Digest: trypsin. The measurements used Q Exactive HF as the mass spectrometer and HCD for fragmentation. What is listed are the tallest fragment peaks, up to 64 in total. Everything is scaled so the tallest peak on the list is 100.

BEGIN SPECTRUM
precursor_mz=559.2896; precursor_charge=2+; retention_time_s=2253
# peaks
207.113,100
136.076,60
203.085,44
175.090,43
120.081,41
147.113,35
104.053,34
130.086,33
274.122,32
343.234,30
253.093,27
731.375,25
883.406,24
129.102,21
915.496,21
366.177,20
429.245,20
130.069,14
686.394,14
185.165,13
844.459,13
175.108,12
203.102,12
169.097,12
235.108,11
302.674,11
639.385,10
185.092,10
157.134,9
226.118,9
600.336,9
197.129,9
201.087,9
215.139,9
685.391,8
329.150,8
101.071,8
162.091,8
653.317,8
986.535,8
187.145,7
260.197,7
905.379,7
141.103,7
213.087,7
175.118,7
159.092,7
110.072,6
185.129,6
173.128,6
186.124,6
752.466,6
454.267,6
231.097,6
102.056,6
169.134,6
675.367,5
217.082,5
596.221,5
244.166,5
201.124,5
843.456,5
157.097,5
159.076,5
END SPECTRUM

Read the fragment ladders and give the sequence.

Since the precursor at m/z 559.2896 has charge 2+, its neutral mass is 1116.565 Da.

The y series goes from the C-terminus, and its starting value is water plus a proton (19.018):
y1 147.113: +128.095 = K
y3 343.234: +196.121 = perhaps P + V (order unknown)
y5 600.336: +257.102 = perhaps A + W, or E + Q (order unknown)
y6 731.375: +131.039 = M
y7 844.459: +113.084 = L/I
y8 915.496: +71.037 = A
y9 986.535: +71.039 = A
Whole peptide (MH+) minus the last y ion: 131.04 = M

Stepping through the b ions from the N-terminus, beginning from a proton (1.007):
b2 203.085: +202.078 = perhaps A + M, or C + V, or D + S, or T + T (order unknown)
b3 274.122: +71.037 = A

Reading, N- to C-terminus: MAALM<gap 257.102><gap 196.121>K (unresolved stretches are given as masses). L = Leu or Ile.

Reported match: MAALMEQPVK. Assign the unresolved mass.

The gap of 257.102 is EQ, calculated 257.101.
The gap of 196.121 is PV, calculated 196.121.
Peptide mass: 1116.567 Da (calculated).

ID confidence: fairly high, 90%
Ions assigned:
101.07	imm(Q)
102.06	imm(E)
104.05	imm(M)
129.10	y1-H2O
130.09	y1-NH3
147.11	y1
175.09	a2
203.09	b2
274.12	b3
343.23	y3
454.27	y4-NH3
600.34	y5
731.38	y6
844.46	y7
915.50	y8
986.54	y9